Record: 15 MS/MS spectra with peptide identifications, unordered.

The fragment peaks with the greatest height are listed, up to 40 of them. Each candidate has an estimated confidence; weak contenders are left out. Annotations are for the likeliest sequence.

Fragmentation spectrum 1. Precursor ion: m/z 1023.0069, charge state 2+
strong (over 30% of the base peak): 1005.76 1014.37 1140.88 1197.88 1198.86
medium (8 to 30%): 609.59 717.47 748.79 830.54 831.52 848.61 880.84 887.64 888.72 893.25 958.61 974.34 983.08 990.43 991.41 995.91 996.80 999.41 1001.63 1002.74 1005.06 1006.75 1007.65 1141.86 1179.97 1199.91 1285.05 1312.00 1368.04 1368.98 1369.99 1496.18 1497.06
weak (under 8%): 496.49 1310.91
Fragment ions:
y11: 1197.88
y11 isotope: 1198.86
y10: 1140.88
prec-H2O++: 1014.37
y7: 887.64
b9-H2O: 830.54
y13: 1368.04
y13 isotope: 1368.98
y10 isotope: 1141.86
y5: 609.59
b8-H2O: 717.47
y15++: 748.79
b11: 1002.74
y17++: 880.84
b9-H2O isotope: 831.52
y7 isotope: 888.72
b9: 848.61
y4: 496.49
y12: 1310.91
Putative peptide: EGVTYGAGIGPGVYDIHSPR (0.99)
Modified residues: none
Chemical formula: C91H137N25O29
Cleavages seen: 10 of 19

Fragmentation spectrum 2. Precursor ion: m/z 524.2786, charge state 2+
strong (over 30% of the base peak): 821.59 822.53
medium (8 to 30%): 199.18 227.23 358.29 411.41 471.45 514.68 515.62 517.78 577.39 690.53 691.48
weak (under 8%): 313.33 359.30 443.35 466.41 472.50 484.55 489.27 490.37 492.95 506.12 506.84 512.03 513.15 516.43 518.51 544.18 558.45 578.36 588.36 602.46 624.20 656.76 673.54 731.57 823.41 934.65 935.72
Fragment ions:
y8: 821.59
y8 isotope: 822.53
y6: 577.39
y7: 690.53
prec-H2O++: 515.62
b2: 227.23
b4: 471.45
b3 or y4-NH3: 358.29
y7 isotope: 691.48
y8++: 411.41
a2: 199.18
y6 isotope: 578.36
y9: 934.65
a4: 443.35
y5: 490.37
b6: 673.54
b5: 558.45
y9 isotope: 935.72
Putative peptide: ILMLSDGNGK (0.99)
Modified residues: none
Chemical formula: C44H78N12O15S
Cleavages seen: 6 of 9

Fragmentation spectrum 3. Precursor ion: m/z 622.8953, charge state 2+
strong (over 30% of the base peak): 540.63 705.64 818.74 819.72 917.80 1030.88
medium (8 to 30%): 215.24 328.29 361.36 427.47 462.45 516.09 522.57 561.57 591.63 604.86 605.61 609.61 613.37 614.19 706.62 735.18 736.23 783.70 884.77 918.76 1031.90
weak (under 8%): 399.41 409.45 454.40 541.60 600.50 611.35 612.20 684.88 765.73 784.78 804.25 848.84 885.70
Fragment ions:
y8: 818.74
y7: 705.64
y10: 1030.88
y9: 917.80
b5: 540.63
y8 isotope: 819.72
y10 isotope: 1031.90
b4: 427.47
b3: 328.29
y9 isotope: 918.76
y4: 462.45
y7 isotope: 706.62
y10++: 516.09
prec-H2O++: 614.19
b8: 783.70
b9: 884.77
b5-H2O: 522.57
y3: 361.36
b2: 215.24
b6-H2O: 609.61
y5: 561.57
b8 isotope: 784.78
b9 isotope: 885.70
b5 isotope: 541.60
y6-H2O: 600.50
b8-H2O: 765.73
a4: 399.41
b4-H2O: 409.45
Putative peptide: TLLVLSGVTTLK (0.99)
Modified residues: none
Chemical formula: C57H105N13O17
Cleavages seen: 7 of 11

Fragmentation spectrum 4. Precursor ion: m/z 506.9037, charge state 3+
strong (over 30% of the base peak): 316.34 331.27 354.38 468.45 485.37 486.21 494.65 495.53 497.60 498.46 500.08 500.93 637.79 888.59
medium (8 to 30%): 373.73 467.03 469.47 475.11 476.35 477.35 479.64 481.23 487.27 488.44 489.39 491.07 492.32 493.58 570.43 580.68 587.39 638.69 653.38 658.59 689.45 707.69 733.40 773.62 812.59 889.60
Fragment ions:
b8: 888.59
y4: 468.45
y3: 331.27
y5++: 316.34
b5: 587.39
b6: 658.59
b8 isotope: 889.60
y8++: 467.03
b5-NH3: 570.43
y6++ or y10+++: 373.73
b7: 773.62
y4 isotope: 469.47
Putative peptide: RDESVADDYHGVR (0.99)
Modified residues: none
Chemical formula: C62H95N21O24
Cleavages seen: 6 of 12

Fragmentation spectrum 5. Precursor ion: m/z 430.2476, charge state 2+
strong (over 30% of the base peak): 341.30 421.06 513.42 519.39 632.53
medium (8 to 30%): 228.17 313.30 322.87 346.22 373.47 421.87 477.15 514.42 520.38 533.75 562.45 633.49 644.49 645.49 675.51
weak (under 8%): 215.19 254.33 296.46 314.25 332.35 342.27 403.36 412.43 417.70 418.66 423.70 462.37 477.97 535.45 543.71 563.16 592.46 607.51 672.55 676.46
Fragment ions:
y5: 519.39
prec-H2O++: 421.06
b6: 513.42
y6: 632.53
b4: 341.30
y5 isotope: 520.38
b6 isotope: 514.42
y6 isotope: 633.49
a4: 313.30
y7++: 373.47
b3: 228.17
y4: 462.37
Putative peptide: GGLLGDSIK (0.99)
Modified residues: none
Chemical formula: C37H66N10O13
Cleavages seen: 5 of 8

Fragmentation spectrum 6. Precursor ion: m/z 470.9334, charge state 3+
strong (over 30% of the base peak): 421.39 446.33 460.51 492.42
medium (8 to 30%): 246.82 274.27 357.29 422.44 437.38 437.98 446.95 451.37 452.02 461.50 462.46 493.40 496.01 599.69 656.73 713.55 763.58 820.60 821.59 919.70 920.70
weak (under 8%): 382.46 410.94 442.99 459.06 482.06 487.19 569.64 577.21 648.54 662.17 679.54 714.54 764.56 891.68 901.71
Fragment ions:
y4: 492.42
b9++: 460.51
y3: 421.39
b4-H2O: 446.33
y4 isotope: 493.40
b8: 820.60
b10++: 496.01
y11++: 599.69
b9-H2O++: 451.37
b9: 919.70
y4++: 246.82
b8 isotope: 821.59
y12++: 656.73
y3 isotope: 422.44
y2: 274.27
b9 isotope: 920.70
y7 or b7: 763.58
b8++: 410.94
b9-H2O: 901.71
b11++: 569.64
Putative peptide: VNLHIADGVAFVR (0.99)
Modified residues: none
Chemical formula: C64H103N19O17
Cleavages seen: 6 of 12

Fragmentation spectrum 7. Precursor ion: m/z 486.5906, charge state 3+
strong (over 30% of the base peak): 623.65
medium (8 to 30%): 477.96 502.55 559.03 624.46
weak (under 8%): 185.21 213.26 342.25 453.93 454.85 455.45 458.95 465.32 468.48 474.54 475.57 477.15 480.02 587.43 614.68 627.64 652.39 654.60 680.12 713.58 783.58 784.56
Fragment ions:
y11++: 623.65
y10++: 559.03
y9++: 502.55
y12++: 680.12
b2: 213.26
b4: 455.45
y8++: 458.95
a2: 185.21
b3: 342.25
Putative peptide: VIELSENSGEKPR (0.90)
Modified residues: none
Chemical formula: C61H104N18O23
Cleavages seen: 5 of 12

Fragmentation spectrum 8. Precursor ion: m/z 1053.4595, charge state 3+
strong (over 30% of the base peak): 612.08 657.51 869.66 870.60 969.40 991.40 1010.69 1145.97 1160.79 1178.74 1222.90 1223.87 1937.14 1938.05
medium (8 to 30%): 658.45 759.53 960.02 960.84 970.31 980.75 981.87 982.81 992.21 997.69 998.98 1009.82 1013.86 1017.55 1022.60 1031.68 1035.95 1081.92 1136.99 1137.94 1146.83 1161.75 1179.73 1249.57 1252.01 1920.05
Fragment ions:
y8: 869.66
y12: 1222.90
y19++: 991.40
b21++: 1145.97
y12++: 612.08
y12 isotope: 1223.87
b10: 1178.74
y8 isotope: 870.60
b17 isotope: 1938.05
y6: 657.51
b10-H2O: 1160.79
y28+++: 1010.69
b17: 1937.14
y9-NH3: 980.75
b10 isotope: 1179.73
b10-H2O isotope: 1161.75
b9: 1031.68
b17-H2O++: 960.02
y9-NH3 isotope: 981.87
b20++: 1081.92
y6 isotope: 658.45
b18++: 1017.55
y9: 997.69
Putative peptide: EGESHFGWTFPSSDNEEPGAQPDPINDAK (0.90)
Modified residues: none
Chemical formula: C137H192N36O51
Cleavages seen: 8 of 28

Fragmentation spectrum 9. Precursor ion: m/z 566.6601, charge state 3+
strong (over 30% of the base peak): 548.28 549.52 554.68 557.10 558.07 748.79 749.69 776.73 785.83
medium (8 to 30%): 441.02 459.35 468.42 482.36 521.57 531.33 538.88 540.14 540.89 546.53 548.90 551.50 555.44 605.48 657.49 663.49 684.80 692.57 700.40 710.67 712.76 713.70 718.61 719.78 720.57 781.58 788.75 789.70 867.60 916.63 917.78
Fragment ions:
y14++: 785.83
b14++: 776.73
y5: 605.48
b6: 657.49
b8: 867.60
y6: 718.61
y12++: 692.57
y9++: 521.57
y4: 468.42
Putative peptide: KADQDVPLILHAHLK (0.99)
Modified residues: none
Chemical formula: C77H128N22O21
Cleavages seen: 8 of 14

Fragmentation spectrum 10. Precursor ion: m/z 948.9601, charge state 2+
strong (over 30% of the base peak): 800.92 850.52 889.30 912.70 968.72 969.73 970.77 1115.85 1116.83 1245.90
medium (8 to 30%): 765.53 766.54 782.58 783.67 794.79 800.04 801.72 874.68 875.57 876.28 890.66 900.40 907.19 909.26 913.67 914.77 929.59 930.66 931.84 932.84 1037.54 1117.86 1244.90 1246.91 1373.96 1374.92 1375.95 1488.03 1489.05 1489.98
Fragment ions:
y8: 968.72
y9: 1115.85
b7: 929.59
y10: 1244.90
b6: 782.58
y12: 1488.03
b6-NH3: 765.53
y11: 1373.96
Putative peptide: YFVNEEFPADYYIVK (0.99)
Modified residues: none
Chemical formula: C93H125N17O26
Cleavages seen: 5 of 14

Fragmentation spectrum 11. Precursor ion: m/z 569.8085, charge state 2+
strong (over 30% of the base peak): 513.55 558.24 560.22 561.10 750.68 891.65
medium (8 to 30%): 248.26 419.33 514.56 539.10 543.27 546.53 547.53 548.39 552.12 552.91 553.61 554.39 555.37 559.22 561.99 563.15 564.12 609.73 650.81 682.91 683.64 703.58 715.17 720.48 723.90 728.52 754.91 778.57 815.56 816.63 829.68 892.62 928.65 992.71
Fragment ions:
y9++: 513.55
prec-H2O++: 561.10
b8: 891.65
b8 isotope: 892.62
y2: 248.26
b5: 548.39
y7: 815.56
y8: 928.65
b9: 992.71
y7 isotope: 816.63
y6: 728.52
Putative peptide: IPISHEVDTK (0.99)
Modified residues: none
Chemical formula: C50H83N13O17
Cleavages seen: 7 of 9

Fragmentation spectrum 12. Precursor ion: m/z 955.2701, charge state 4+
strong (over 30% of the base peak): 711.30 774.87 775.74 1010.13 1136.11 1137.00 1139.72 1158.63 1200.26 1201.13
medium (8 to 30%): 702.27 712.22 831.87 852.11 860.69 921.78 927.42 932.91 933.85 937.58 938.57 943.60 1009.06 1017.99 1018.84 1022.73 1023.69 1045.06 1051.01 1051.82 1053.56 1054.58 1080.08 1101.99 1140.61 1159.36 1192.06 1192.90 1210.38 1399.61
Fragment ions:
b22++: 1136.11
y7: 774.87
y13++: 711.30
b10: 1080.08
y19++: 1017.99
y9: 1022.73
b20++ or y30+++: 1051.01
y8: 921.78
y15++ or y23-H2O+++: 831.87
Putative peptide: KALLQDIAIITGAEYIASDLGLKPETATFEQLGTAR (0.90)
Modified residues: none
Chemical formula: C171H281N43O55
Cleavages seen: 7 of 35

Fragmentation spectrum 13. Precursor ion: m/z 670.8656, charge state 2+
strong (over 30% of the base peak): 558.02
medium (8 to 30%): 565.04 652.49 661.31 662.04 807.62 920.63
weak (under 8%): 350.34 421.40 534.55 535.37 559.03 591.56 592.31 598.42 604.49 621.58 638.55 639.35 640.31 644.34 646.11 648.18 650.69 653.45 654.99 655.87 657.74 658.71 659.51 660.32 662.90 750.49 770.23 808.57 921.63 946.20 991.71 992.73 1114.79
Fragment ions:
y10++: 565.04
y7: 807.62
prec-H2O++: 662.04
y8: 920.63
y5: 653.45
b5: 534.55
y9: 991.71
b4: 421.40
y7 isotope: 808.57
y6: 750.49
y8 isotope: 921.63
y11++: 621.58
b6: 591.56
y9 isotope: 992.73
b3: 350.34
b5 isotope: 535.37
Putative peptide: VIHAIGPVYEDK (0.99)
Modified residues: none
Chemical formula: C62H97N15O18
Cleavages seen: 7 of 11

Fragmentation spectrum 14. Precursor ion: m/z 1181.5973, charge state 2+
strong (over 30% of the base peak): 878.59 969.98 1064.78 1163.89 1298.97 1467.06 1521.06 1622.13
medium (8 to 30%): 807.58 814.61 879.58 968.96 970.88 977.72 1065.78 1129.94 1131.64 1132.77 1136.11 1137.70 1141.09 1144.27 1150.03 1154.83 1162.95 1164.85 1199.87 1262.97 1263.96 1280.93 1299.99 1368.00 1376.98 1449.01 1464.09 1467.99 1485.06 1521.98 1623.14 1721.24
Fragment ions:
y9: 1064.78
y7: 878.59
y10: 1163.89
y14: 1521.06
y15: 1622.13
b14: 1298.97
b16-H2O: 1467.06
y9 isotope: 1065.78
b13: 1199.87
b14-H2O: 1280.93
y13: 1464.09
y11: 1262.97
y12: 1376.98
y10 isotope: 1164.85
y14 isotope: 1521.98
y8: 977.72
y6: 807.58
y15 isotope: 1623.14
b14 isotope: 1299.99
b16: 1485.06
y7 isotope: 879.58
b15-H2O: 1368.00
y11 isotope: 1263.96
y16: 1721.24
Putative peptide: AGITVAEVTGSNVVSVAEDQLM[+15.9949]R (0.99)
Modified residues: oxidation on M22
Chemical formula: C98H168N28O37S
Cleavages seen: 11 of 22

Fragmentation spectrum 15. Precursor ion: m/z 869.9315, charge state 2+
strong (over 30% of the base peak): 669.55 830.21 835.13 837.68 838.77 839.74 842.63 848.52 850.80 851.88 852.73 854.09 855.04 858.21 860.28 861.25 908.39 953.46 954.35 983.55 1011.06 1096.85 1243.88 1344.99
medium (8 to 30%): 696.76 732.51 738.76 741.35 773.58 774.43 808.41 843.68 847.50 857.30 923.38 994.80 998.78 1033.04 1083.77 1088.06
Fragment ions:
prec-H2O++: 861.25
y8: 983.55
y10: 1243.88
y9: 1096.85
y11: 1344.99
b7-H2O: 738.76
Putative peptide: GSLHTFLNAFTYPDR (0.90)
Modified residues: none
Chemical formula: C80H115N21O23
Cleavages seen: 4 of 14

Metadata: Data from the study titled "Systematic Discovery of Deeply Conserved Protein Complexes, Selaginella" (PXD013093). organism=Selaginella moellendorffii. The protease used was trypsin. Data were collected on Orbitrap Fusion Lumos. Fragments were measured at unit resolution, so match them within 0.5 m/z.